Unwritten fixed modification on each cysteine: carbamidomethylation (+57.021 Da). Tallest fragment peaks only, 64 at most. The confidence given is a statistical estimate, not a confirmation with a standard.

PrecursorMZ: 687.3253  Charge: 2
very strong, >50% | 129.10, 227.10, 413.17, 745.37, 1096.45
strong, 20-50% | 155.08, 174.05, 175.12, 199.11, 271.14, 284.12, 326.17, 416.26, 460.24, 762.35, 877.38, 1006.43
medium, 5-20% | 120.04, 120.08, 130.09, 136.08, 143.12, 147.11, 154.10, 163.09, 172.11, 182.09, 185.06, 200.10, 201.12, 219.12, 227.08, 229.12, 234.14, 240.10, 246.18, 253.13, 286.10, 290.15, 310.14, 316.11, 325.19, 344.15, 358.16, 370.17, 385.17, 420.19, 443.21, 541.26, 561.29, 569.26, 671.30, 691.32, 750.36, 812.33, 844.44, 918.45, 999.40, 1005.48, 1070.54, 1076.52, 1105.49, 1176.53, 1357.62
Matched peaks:
y1 +K	147.11
y2 +S	234.14
y4 +PE	460.24
y5 +T	561.29
y7 +PS	745.37
y8 +V	844.44
y10 +PE	1070.54
y1-H2O	129.10
y1-NH3	130.09
y4-NH3	443.21
b2-H2O	185.06
b3-H2O	286.10
int(PEV)	326.17
Putative IDs: {"DSTPEVPSTPESK": 0.99}
Mods: none | Elemental formula: C57H92N14O25 | Calculated mass: 1372.6358 Da | Cleavages seen: 7 of 12 | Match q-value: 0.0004 | Precursor neutral mass: 1372.636 Da

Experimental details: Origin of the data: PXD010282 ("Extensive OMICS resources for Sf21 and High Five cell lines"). Organisms in this study: Spodoptera frugiperda and Trichoplusia ni. The sample: strain: Sf21; material: cells; extract: tryptic peptides, high pH reversed-phase prefractionated; method: MaxQuant Andromeda peak list, HCD FTMS. Enzyme: trypsin. Note that fragments of known charge are reported as if singly charged.